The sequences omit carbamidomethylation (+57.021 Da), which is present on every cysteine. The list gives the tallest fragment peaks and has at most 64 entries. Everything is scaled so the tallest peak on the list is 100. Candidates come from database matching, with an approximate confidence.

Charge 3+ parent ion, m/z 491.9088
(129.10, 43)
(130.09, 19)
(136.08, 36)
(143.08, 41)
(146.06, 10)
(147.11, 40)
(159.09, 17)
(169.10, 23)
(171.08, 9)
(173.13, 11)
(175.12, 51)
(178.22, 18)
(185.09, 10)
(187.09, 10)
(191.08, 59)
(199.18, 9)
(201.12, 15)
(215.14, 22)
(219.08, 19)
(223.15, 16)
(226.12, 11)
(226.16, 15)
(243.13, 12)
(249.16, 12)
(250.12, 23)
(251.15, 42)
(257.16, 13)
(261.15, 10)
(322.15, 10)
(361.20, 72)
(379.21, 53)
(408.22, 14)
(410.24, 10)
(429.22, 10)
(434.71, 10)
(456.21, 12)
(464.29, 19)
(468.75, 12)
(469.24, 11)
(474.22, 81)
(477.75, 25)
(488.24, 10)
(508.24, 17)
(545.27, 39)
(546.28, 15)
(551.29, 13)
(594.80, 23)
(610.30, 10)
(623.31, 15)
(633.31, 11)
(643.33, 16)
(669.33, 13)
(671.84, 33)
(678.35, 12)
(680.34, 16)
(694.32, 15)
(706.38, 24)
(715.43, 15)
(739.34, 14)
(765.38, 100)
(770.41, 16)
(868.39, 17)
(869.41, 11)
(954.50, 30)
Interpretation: MGPSFPSPKPGSER
Match probability: 0.99
PTMs: none; Elemental formula: C64H100N18O20S; Precursor mass error: -2.5 ppm; Cleavages seen: 9 of 13; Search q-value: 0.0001; Protein: Nectin-2 (NECTIN2, Q92692); Precursor neutral mass: 1472.705 Da; Order not fixed by the main ion series: P8-K9, P10-E13
Interpreted peaks: 175.12 (y1); 429.22 (y8 2+); 468.75 (y9-H2O 2+); 469.24 (y9-NH3 2+); 477.75 (y9 2+); 545.27 (y5); 551.29 (y10 2+); 594.80 (y11 2+); 643.33 (y12 2+); 671.84 (y13 2+); 770.41 (y7); 954.50 (y9)

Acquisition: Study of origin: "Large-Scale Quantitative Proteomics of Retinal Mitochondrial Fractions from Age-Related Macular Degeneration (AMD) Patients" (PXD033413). The sample was obtained from Homo sapiens. Conditions of this sample: material: retinal pigment epithelium, organelle-enriched fraction; clinical group: no AMD (Minnesota Grading System stage 1). The protein sample was treated with trypsin for digestion. The experiment used Orbitrap Fusion Lumos as its mass spectrometer.